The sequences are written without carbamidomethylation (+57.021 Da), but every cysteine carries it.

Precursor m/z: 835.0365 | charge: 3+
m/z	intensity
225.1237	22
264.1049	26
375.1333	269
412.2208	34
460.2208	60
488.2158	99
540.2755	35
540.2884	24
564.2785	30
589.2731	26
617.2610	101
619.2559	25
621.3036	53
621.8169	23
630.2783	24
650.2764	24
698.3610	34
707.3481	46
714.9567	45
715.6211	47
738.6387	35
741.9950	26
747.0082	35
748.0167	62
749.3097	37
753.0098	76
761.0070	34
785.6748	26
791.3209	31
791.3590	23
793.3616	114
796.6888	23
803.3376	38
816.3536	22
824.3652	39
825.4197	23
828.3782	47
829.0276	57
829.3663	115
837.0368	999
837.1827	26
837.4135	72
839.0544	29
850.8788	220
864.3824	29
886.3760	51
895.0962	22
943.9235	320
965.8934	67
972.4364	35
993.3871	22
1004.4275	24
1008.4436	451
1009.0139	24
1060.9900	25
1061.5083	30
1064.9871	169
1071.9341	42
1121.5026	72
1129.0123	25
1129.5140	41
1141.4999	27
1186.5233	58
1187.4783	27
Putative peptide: MDQIEWDGDTALRN[+0.9840]TYESETK [75%]
Annotation:
375.1333  b3
460.2208  a4
488.2158  b4
617.2610  b5
621.3036  y10^2+
707.3481  y12^2+
753.0098  y19^3+
791.3590  y20^3+
793.3616  y14^2+
803.3376  b6
829.0276  prec-H2O^3+
829.3663  prec-NH3^3+
850.8788  y15^2+
943.9235  y16^2+
1008.4436  y17^2+
1064.9871  y18^2+
1129.0123  y19^2+
1129.5140  y19^2+ isotope
1186.5233  y20^2+

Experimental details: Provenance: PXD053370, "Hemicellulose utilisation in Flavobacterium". organism=Flavobacterium sp. F52. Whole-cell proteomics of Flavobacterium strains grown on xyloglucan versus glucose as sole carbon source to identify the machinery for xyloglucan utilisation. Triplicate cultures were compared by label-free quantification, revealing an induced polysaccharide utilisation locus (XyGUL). The sample: strain: DSM2064 (UW101); material: whole cells; medium: minimal A medium with xyloglucan. Protease for the digest: trypsin. The mass spectrometer used for acquisition was Orbitrap Fusion.